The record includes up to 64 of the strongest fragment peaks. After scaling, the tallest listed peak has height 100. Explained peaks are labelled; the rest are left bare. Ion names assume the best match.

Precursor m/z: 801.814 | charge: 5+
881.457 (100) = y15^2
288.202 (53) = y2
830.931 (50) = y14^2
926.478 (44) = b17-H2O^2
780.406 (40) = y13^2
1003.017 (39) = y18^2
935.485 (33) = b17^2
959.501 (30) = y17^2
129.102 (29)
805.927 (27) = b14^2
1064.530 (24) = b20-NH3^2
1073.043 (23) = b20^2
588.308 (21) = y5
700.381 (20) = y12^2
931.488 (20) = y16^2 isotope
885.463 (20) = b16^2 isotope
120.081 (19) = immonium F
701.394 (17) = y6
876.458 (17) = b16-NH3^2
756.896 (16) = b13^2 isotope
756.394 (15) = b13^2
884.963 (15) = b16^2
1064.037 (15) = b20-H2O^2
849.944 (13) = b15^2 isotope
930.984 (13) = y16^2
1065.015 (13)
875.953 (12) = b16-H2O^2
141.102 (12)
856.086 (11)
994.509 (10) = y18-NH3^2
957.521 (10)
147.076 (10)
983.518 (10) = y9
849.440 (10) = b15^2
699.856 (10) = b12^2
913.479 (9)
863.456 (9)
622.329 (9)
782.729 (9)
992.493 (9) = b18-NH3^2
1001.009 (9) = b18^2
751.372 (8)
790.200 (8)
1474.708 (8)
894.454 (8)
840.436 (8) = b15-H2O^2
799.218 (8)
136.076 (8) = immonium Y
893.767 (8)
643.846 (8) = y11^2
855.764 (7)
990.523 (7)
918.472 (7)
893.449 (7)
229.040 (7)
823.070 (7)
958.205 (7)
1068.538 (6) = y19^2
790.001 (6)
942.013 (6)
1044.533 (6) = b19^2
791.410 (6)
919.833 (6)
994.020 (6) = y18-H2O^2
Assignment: KLTTPTYGDLNH(cam)LVSATMSGVTTC(cam)LRFPGQLNADLR
Confidence: low
Next best: KLTTPTYGD(cam)LNHLVSATMSGVTTC(cam)LRFPGQLNADLR [very low]
Positional isomers that this scan does not fully resolve.

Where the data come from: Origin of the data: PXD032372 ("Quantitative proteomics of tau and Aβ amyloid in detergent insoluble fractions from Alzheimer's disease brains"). Species of origin: Homo sapiens. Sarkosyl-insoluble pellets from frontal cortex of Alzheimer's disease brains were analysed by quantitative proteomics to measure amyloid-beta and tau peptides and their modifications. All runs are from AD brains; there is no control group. The digesting enzyme was Lys-N. Recorded with HCD fragmentation (instrument: Orbitrap Eclipse).